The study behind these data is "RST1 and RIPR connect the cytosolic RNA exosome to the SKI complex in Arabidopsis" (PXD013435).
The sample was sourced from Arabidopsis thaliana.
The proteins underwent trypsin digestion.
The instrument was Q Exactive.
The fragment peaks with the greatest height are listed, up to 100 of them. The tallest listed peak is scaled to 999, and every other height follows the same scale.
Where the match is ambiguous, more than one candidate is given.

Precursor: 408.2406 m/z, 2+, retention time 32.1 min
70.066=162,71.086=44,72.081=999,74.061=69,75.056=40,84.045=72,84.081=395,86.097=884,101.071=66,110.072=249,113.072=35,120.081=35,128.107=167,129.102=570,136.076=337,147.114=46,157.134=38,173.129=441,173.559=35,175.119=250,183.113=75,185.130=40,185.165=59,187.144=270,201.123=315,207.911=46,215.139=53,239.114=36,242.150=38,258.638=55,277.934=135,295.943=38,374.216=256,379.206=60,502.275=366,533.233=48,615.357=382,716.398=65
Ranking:
#1 VTLQAQR - 98%
Monoisotopic mass: 814.4661 Da; Intensity explained: 63%; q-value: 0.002; Source protein: Vesicle-associated protein 2-1 (PVA21, Q9LVU1); Species: Arabidopsis thaliana; Neutral mass: 814.467 Da; Order not fixed by the main ion series: A5-Q6
Fragment ions: 72.081 -> imm(V), 74.061 -> imm(T), 84.045 -> imm(Q-NH3), 86.097 -> imm(L/I), 101.071 -> imm(Q), 173.129 -> a2, 175.119 -> y1, 183.113 -> b2-H2O, 187.144 -> internal TL-CO, 201.123 -> b2, 215.139 -> internal TL, 242.150 -> internal LQ, 374.216 -> y3, 502.275 -> y4, 615.357 -> y5, 716.398 -> y6